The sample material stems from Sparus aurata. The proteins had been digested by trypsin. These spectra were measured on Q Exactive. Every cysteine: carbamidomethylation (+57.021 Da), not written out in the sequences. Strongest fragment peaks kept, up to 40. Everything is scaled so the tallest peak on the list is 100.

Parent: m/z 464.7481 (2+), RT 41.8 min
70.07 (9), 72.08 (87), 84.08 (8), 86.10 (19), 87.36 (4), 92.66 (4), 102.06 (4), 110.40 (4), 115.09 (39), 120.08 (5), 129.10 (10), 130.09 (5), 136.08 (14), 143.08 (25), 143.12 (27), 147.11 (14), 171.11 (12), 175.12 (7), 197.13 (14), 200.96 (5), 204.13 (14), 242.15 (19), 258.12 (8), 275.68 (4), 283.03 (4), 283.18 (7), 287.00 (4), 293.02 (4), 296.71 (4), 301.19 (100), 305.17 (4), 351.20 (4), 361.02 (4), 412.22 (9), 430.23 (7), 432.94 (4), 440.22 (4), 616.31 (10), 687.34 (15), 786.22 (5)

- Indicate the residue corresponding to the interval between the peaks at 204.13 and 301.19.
  Gap 97.06: proline (P), residue mass 97.05.

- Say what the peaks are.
  * 147.11 = y1
* 204.13 = y2
* 301.19 = y3
* 430.23 = y4
* 616.31 = y5
* 687.34 = y6
* 143.08 = b2
* 242.15 = b3
* 129.10 = y1-H2O
* 130.09 = y1-NH3
* 283.18 = y3-H2O
* 412.22 = y4-H2O
* 115.09 = a2
* 143.12 = AV-CO internal
* 171.11 = AV internal
* 258.12 = AW internal
* 70.07 = imm P
* 72.08 = imm V
* 84.08 = imm K-NH3
* 102.06 = imm E

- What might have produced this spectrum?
  #1 AAVAWEPGK (99%)

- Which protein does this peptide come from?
  Alcohol dehydrogenase class-3 (P79896), residues 12 to 20 (not unique: other genes encoding it, 1).